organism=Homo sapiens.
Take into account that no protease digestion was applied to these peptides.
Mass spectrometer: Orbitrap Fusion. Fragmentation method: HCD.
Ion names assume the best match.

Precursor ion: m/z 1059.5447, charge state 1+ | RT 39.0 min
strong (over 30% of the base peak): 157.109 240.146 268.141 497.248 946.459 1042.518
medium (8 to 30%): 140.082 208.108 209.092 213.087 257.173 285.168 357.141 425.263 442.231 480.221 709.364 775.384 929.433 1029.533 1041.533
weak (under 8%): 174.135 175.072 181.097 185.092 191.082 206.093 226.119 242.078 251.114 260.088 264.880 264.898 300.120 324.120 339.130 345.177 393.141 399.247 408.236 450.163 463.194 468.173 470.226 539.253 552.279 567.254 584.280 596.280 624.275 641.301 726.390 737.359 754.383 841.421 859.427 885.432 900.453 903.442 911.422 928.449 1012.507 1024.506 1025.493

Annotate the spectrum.
  1042.518 prec-NH3
  497.248 b4
  1041.533 prec-H2O
  285.168 b2
  257.173 a2
  357.141 int(PDSG)
  775.384 y8
  928.449 b9
  300.120 int(PDS)
  885.432 y9-H2O
  726.390 a7
  624.275 b6-NH3
  841.421 b8
  584.280 b5
  470.226 int(PDSGI)
  242.078 int(DSG-H2O)
  900.453 a9
  911.422 b9-NH3
  903.442 y9
  737.359 b7-NH3
  345.177 int(SGIS)
  641.301 b6
  567.254 b5-NH3
  260.088 int(DSG)
  754.383 b7

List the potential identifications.
RQPDSGISSI
Confidence: 0.99